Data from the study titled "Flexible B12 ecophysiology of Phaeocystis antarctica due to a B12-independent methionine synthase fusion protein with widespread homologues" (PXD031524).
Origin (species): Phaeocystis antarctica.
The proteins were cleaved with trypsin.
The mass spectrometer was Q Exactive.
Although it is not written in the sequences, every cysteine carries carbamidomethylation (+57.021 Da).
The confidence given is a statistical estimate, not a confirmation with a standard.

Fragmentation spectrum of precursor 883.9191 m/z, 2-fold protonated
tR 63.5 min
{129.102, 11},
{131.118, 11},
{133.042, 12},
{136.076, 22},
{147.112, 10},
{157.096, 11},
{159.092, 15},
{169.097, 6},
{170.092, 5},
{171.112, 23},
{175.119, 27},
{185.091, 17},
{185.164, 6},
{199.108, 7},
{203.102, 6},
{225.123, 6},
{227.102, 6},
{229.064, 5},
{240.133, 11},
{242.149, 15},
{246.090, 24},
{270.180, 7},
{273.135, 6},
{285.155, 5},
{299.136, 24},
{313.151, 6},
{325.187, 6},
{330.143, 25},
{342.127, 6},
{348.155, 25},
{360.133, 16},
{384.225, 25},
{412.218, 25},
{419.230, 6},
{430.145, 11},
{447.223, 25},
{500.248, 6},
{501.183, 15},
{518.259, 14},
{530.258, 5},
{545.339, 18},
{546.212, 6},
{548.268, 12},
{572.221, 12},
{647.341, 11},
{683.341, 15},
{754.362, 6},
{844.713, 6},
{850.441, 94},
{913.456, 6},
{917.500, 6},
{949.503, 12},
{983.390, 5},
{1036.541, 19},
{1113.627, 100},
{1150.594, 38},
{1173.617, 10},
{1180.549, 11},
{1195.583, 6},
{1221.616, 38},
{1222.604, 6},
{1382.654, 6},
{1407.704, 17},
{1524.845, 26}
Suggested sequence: NMNWANSVPTYQVSR
Chance of being right: 99%
Modified residues: none
Theoretical neutral mass: 1765.8206 Da
Mass error: +1.7 ppm
Explained intensity: 34%
Source protein: 2-oxoacid dehydrogenase acyltransferase catalytic domain-containing protein (PANT1444_LOCUS6240, A0A7S0ECH2)
Location: 43-57
Species: Phaeocystis antarctica
Residues the ladder does not order: N1-M2, P9-S14
Fragment ions: y(1) at 175.119; y(7) at 850.441; y(8) at 949.503; y(9) at 1036.541; y(10) at 1150.594; y(11) at 1221.616; y(12) at 1407.704; b(2) at 246.090; b(3) at 360.133; b(4) at 546.212; b(2)-NH3 at 229.064; b(3)-H2O at 342.127; Y immonium at 136.076; W immonium at 159.092